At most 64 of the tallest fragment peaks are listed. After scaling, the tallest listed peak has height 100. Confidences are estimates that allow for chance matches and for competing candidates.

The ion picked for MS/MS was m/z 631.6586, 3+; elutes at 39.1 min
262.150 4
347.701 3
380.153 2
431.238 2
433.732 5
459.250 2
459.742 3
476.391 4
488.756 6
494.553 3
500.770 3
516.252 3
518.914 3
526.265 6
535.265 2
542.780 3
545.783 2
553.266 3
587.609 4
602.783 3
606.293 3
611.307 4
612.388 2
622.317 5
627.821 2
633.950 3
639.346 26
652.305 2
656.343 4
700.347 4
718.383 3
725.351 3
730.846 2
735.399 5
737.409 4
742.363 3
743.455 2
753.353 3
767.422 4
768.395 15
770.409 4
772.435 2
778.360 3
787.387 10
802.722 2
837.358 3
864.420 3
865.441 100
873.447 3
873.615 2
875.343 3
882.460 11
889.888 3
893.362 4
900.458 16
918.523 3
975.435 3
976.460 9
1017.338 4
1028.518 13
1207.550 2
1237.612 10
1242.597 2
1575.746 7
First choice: FNKYFSLQPELTYSR (moderate); or FNKYFSLQPEITYSR (very low)
Interpreted peaks, taking the likeliest candidate:
mz,ion
865.441,y7+
639.346,y5+
900.458,b7+
768.395,y6+
1028.518,b8+
882.460,b7-H2O+
787.387,b6+
1237.612,b10-NH3+
976.460,y8-NH3+
526.265,y4+
622.317,y5-NH3+
700.347,b5+
262.150,y2+
873.447,y14++
553.266,b4+
535.265,b4-H2O+
627.821,b10++

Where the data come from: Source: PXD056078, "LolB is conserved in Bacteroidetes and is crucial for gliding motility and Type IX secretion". Sample from Flavobacterium johnsoniae. Protein cleavage by trypsin. Instrument | timsTOF Pro.